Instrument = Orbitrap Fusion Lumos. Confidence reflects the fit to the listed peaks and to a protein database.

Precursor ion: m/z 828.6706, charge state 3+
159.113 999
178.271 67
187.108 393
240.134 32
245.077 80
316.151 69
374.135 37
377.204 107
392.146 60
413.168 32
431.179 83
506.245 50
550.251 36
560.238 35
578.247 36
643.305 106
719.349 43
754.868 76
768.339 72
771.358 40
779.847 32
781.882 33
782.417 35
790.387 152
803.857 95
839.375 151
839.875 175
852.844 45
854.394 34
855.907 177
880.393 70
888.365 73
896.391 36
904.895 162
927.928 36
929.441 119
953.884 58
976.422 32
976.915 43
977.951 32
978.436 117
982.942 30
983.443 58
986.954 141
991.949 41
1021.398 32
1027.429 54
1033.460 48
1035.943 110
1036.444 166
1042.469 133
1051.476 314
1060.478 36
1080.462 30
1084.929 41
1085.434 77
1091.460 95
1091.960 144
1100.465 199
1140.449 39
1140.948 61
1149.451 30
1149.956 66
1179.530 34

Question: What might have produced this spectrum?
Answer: {"SVEDFMAAMQRVS(ph)T(ph)QHEKET": 0.99}

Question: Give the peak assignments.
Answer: 159.11 = a(2); 187.11 = b(2); 1100.47 = y(18)-H3PO4 2+; 839.88 = y(14)-H3PO4 2+ 13C; 1036.44 = y(17)-H3PO4 2+ 13C; 904.90 = y(15)-H3PO4 2+; 839.38 = y(14)-H3PO4 2+; 978.44 = y(16)-H3PO4 2+; 1035.94 = y(17)-H3PO4 2+; 377.20 = y(3); 643.31 = y(5); 803.86 = y(13)-H3PO4 2+; 431.18 = b(4); 245.08 = int(ED); 1085.43 = y(17) 2+ 13C; 888.37 = y(14) 2+; 768.34 = y(12)-H3PO4 2+; 316.15 = b(3); 1149.96 = y(18) 2+ 13C; 1140.95 = y(18)-NH3 2+; 392.15 = int(EDF); 953.88 = y(15) 2+; 1027.43 = y(16) 2+; 506.25 = y(4); 852.84 = y(13) 2+; 1084.93 = y(17) 2+; 771.36 = y(6); 1140.45 = y(18)-H2O 2+; 374.14 = int(EDF-H2O); 550.25 = a(5); 578.25 = b(5); 560.24 = b(5)-H2O; 854.39 = y(7)-H3PO4; 1021.40 = y(8)-H3PO4; 413.17 = b(4)-H2O; 1149.45 = y(18) 2+

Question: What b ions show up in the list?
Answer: b2, b3, b4 and b5.

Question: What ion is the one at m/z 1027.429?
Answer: The signal at m/z 1027.429 is annotated y(16) 2+: the last 16 residues (FMAAMQRVSTQHEKET), charge 2+.

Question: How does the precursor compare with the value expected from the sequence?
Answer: By calculation the m/z is 828.6706, which means an error of 0.0 ppm.

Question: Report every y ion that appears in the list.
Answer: y3, y4, y5, y6, y13, y14, y15, y16, y17 and y18.